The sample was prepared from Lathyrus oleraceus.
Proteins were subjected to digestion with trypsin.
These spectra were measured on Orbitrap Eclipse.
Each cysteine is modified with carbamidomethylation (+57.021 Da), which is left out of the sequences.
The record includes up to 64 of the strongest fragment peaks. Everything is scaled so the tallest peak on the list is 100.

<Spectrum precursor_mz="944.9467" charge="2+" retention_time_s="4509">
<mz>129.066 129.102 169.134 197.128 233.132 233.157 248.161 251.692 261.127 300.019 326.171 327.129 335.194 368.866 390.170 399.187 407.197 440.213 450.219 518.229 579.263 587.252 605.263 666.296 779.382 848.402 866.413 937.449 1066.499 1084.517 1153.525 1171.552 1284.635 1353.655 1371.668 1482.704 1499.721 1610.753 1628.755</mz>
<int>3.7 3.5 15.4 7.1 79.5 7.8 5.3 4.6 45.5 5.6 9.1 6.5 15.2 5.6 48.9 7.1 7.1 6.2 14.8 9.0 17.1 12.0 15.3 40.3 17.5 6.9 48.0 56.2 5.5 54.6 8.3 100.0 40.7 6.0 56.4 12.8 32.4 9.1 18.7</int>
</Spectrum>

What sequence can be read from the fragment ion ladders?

The neutral mass calculated from the precursor m/z 944.9467 and charge 2+ is 1887.879 Da.

y series | from C-terminus | start H2O + H+ (19.018):
y2 248.161: +229.143 = a mass that would fit K + T
y3 335.194: +87.033 = S
y4 450.219: +115.025 = D
y5 579.263: +129.044 = E
y6 666.296: +87.033 = S
y7 779.382: +113.086 = L/I
y8 866.413: +87.031 = S
y9 937.449: +71.036 = A
y10 1084.517: +147.068 = F
y11 1171.552: +87.035 = S
y12 1284.635: +113.083 = L/I
y13 1371.668: +87.033 = S
y14 1499.721: +128.053 = Q
y15 1628.755: +129.034 = E
The whole peptide (MH+) lies 260.13 above the last y ion, matching a mass that would fit L/I + M(+15.99), or P + Y

b-ion series, N-terminus onward, starting at 1.007 (a proton):
b2 261.127: +260.120 = a mass that would fit L/I + M(+15.99), or P + Y
b3 390.170: +129.043 = E
b4 518.229: +128.059 = Q
b5 605.263: +87.034 = S

Reading, N- to C-terminus: (260.120 Da)EQSLSFASLSEDS(229.143 Da) (unresolved stretches are given as masses). Each L may be isoleucine.

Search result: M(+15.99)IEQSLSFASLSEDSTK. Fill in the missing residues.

260.120 = M(+15.99)I (calculated 260.119)
229.143 = TK (calculated 229.143)
Whole peptide: calculated 1887.877 Da, measured 1887.879.

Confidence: 99%
Labelled peaks:
  129.102 y1-H2O
  197.128 b2-CH4SO
  233.132 a2
  248.161 y2
  261.127 b2
  326.171 b3-CH4SO
  335.194 y3
  390.170 b3
  450.219 y4
  518.229 b4
  579.263 y5
  587.252 b5-H2O
  605.263 b5
  666.296 y6
  779.382 y7
  848.402 y8-H2O
  866.413 y8
  937.449 y9
  1066.499 y10-H2O
  1084.517 y10
  1171.552 y11
  1284.635 y12
  1353.655 y13-H2O
  1371.668 y13
  1482.704 y14-NH3
  1499.721 y14
  1610.753 y15-H2O
  1628.755 y15